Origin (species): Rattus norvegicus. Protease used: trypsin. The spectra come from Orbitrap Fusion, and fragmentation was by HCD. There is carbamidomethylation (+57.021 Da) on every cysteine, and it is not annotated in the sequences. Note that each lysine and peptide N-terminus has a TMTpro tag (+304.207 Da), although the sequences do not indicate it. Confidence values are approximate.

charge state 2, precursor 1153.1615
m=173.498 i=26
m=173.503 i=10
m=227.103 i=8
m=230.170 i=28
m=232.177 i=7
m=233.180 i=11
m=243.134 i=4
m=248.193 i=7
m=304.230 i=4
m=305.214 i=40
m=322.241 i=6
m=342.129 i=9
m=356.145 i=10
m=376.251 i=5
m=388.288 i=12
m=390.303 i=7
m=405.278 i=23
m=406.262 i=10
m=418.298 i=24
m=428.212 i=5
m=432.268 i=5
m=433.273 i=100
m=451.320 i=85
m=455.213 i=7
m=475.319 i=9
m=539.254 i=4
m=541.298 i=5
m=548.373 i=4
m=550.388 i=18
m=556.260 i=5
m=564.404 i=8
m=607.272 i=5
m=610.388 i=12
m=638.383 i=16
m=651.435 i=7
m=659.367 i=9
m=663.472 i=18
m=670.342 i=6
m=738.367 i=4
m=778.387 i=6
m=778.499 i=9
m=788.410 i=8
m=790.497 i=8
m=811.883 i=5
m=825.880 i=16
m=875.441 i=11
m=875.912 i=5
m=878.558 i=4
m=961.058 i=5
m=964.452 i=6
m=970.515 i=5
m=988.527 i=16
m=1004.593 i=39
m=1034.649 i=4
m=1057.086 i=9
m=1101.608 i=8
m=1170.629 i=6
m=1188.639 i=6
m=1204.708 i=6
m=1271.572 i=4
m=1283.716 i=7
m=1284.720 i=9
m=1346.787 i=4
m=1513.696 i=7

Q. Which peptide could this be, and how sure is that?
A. QPEESLLSLPEDIVK
Est. probability: 0.99
Other candidates: n/a

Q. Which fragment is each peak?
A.
227.103,int PE
305.214,tag ion
342.129,int PED
356.145,int PEE
405.278,a1
433.273,b1
451.320,y1
455.213,int LPED
550.388,y2
556.260,int PEESL
659.367,b3
663.472,y3
778.499,y4
788.410,b4
875.441,b5
970.515,b6-H2O
988.527,b6
1004.593,y6
1101.608,b7
1170.629,b8-H2O
1188.639,b8
1204.708,y8
1283.716,b9-H2O
1284.720,b9-H2O M+1